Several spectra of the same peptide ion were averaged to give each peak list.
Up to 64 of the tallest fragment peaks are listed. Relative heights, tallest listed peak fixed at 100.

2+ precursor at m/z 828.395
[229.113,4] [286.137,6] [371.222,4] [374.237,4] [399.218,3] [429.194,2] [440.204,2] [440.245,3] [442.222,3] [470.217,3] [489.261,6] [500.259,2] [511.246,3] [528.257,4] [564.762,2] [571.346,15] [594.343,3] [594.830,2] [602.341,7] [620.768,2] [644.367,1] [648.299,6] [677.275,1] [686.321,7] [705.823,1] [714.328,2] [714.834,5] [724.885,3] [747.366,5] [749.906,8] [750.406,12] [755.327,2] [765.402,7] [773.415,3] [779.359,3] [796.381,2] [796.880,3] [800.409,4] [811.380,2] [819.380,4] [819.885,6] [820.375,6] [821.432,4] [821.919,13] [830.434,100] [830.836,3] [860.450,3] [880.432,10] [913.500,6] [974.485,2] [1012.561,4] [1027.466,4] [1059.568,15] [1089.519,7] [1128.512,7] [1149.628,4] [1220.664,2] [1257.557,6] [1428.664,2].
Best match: VEGLETM[Oxidation]DYLDNLK
Confidence: 99%
Other contenders: none
Chemical formula: C71H114N16O27S
Monoisotopic mass: 1654.7760 Da
Bond coverage: 10 of 13
Order taken from the database: V1-E2, N12-K14
Fragment ions: 880.43 = y7; 1128.51 = y9; 765.40 = y6; 602.34 = y5; 489.26 = y4; 1257.56 = y10; 286.14 = b3; 820.38 = p-NH3^2+ 13C; 819.89 = p-NH3^2+; 371.22 = a4; 819.38 = p-H2O^2+; 229.11 = b2; 528.26 = b5; 1027.47 = y8; 374.24 = y3; 399.22 = b4; 796.88 = p-CH4SO^2+ 13C; 714.33 = y12^2+; 796.38 = p-CH4SO^2+; 500.26 = a5; 564.76 = y9^2+; 620.77 = y10-NH3^2+; 429.19 = internal EGLE; 705.82 = y12-NH3^2+

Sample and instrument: Sample species: Zea mays. Fragmentation technique: CID.